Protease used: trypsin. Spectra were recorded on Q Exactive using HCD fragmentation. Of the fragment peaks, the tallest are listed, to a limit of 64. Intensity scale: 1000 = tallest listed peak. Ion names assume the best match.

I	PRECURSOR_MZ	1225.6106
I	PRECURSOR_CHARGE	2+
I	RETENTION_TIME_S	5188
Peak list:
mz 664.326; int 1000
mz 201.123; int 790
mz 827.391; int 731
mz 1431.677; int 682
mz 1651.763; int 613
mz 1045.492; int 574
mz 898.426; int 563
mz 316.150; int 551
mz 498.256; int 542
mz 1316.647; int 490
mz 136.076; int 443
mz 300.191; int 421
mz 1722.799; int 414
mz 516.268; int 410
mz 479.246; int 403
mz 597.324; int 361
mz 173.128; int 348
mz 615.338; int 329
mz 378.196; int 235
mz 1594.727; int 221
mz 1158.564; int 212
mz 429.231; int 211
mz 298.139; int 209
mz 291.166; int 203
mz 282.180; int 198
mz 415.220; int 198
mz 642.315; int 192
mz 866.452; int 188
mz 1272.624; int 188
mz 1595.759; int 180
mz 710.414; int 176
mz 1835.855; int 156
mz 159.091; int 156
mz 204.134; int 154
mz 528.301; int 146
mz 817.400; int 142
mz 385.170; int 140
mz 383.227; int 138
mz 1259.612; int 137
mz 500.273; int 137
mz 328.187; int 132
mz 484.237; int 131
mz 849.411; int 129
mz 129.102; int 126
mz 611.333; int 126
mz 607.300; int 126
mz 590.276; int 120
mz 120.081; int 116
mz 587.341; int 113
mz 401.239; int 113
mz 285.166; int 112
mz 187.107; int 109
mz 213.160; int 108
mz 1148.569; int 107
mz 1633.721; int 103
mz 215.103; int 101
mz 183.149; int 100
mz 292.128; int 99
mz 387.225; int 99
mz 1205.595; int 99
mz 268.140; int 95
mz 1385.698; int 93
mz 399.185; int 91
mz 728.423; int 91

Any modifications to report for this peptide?
Yes, list deamidation on N11.

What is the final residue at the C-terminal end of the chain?
Lysine, K.

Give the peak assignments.
204.134 is y2, 291.166 is y3, 378.196 is y4, 479.246 is y5, 607.300 is y6, 664.326 is y7, 827.391 is y8, 898.426 is y9, 1045.492 is y10, 1158.564 is y11, 1259.612 is y12, 1316.647 is y13, 1431.677 is y14, 1594.727 is y15, 1651.763 is y16, 1722.799 is y17, 201.123 is b2, 300.191 is b3, 401.239 is b4, 516.268 is b5, 615.338 is b6, 728.423 is b7, 129.102 is y1-18, 187.107 is y2-17, 590.276 is y6-17, 282.180 is b3-18, 383.227 is b4-18, 498.256 is b5-18, 597.324 is b6-18, 710.414 is b7-18, 173.128 is a2, 587.341 is a6, 213.160 is int IV, 215.103 is int DV, 292.128 is int AGY, 298.139 is int VTD-18, 316.150 is int VTD, 328.187 is int DVL, 415.220 is int VTDV, 429.231 is int IVTD, 120.081 is immonium F, 136.076 is immonium Y

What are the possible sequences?
SIVTDVLAGYN[Deamidated]GTIFAYGQTSSGK, almost certain

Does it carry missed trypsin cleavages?
No missed sites.

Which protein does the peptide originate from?
Kinesin heavy chain (Khc, P17210), residues 75 to 98 (shared; other genes: 1).